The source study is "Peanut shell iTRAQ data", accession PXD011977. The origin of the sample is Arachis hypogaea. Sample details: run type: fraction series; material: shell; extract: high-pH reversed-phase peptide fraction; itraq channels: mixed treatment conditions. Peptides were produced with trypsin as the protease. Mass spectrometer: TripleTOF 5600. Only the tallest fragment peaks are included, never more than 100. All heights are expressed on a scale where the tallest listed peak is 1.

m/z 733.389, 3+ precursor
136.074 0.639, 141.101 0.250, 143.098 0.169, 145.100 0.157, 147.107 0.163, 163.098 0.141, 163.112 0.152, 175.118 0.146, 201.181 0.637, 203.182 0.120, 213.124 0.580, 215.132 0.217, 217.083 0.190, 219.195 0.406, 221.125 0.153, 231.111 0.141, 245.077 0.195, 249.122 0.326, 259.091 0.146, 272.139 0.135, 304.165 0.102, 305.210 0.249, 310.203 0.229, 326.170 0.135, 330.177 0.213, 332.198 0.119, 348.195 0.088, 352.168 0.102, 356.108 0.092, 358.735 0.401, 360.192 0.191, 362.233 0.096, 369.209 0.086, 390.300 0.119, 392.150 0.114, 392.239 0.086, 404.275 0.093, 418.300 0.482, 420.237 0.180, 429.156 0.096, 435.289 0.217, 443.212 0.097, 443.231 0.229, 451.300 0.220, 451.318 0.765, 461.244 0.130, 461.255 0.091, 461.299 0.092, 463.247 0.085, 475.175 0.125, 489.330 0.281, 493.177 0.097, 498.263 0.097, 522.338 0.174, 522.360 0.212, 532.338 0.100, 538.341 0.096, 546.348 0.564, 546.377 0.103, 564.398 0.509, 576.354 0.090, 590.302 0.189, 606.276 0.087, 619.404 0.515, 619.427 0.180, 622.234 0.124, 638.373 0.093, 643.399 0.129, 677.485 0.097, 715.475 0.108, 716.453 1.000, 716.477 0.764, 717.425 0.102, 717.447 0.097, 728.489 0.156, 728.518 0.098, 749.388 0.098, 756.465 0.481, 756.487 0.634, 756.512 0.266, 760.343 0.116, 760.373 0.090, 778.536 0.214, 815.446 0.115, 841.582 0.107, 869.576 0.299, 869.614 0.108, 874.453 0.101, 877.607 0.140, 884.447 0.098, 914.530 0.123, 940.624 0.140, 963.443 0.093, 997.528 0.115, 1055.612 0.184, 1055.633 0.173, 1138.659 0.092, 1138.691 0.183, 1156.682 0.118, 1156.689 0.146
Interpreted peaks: 451.318 y1 +K(itraq8), 522.360 y2 +A, 619.404 y3 +P, 310.203 y3^2+, 716.453 y4 +P, 358.735 y4^2+, 213.124 b2 +(ac)-AV, 360.192 b3 +F, 461.244 b4 +T, 443.231 b4-18, 590.302 b5-18, 332.198 a3, 348.195 int(VFT), 305.210 intact tag
Suggested sequence: (ac)-AVFTFEDEITSTVPPAK(itraq8), fairly high, 90%
PTMs: acetylation on the N-terminus and an iTRAQ 8-plex tag on K17; Chemical formula: C94[13C]7H156N21[15N]O32; Calculated mass: 2197.1461 Da; Share of listed intensity explained: 24%; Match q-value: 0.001; Precursor neutral mass: 2197.145 Da; Stretches of unproven order: A1-V2, F5-V13
Probably mixed in: (itraq8)-LAGPLLADTYVTLLK(itraq8) (3+), giving 489.330 b2, 564.398 y2, 677.485 y3, 756.487 b5, 778.536 y4, 869.576 b6, 877.607 y5, 1055.633 b8, 1156.689 b9